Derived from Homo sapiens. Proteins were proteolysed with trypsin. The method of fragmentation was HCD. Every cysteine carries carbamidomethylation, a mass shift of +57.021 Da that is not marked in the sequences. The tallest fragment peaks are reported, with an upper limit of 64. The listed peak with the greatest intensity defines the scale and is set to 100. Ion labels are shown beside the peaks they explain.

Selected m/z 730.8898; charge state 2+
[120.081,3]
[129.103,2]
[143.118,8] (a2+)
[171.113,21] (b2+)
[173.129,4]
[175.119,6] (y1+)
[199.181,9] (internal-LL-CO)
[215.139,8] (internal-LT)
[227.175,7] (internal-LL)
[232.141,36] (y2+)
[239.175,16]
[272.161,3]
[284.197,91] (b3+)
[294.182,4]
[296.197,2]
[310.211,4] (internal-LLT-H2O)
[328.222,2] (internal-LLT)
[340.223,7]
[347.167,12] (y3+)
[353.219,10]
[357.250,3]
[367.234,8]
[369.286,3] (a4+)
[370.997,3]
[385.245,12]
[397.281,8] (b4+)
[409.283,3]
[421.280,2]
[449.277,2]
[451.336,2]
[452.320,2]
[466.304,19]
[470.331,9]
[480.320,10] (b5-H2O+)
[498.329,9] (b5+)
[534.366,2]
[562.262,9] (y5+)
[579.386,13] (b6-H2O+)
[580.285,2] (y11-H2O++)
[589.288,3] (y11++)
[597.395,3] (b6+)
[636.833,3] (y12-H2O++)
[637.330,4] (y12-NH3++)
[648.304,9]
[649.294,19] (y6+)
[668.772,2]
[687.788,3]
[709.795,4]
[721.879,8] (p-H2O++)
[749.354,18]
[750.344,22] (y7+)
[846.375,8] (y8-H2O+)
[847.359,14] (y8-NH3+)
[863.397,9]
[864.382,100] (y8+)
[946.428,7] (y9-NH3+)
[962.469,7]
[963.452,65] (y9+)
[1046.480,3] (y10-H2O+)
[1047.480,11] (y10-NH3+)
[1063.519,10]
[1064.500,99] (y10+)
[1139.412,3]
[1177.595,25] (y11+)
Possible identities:
1. GLLLTVNTSSQN[Deamidated]GR (99%)
Bond coverage: 11 of 13
Protein match: WD repeat and coiled-coil-containing protein (WDCP, Q9H6R7)
Location: 477-490
Species: Homo sapiens
Observed mass: 1459.765 Da
Residues the ladder does not order: G1-L2, S10-Q11